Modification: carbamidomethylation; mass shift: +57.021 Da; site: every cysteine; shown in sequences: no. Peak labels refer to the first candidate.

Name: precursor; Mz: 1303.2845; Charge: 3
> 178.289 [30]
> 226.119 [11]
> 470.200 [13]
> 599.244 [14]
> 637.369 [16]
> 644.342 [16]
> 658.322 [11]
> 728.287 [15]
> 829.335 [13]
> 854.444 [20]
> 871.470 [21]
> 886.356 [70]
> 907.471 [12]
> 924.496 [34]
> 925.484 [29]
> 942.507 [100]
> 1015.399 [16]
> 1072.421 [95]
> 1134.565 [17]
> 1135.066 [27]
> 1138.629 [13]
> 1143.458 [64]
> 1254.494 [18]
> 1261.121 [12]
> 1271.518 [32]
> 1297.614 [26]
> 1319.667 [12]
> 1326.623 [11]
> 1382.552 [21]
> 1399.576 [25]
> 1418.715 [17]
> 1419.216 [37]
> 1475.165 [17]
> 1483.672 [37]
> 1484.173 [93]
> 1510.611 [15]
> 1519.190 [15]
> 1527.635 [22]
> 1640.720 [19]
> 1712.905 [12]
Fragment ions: -
First choice: not identified

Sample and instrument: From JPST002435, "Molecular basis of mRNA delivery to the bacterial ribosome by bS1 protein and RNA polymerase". Sampled organism(s): Escherichia coli. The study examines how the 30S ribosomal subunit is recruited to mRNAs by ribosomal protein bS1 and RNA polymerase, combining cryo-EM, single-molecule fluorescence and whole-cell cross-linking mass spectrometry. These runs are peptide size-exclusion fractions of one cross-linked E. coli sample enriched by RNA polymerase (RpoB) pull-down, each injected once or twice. The sample: fraction: peptide SEC fraction 5. The protein sample was treated with trypsin for digestion. For these measurements the instrument was Orbitrap Fusion Lumos and fragmentation was done by HCD.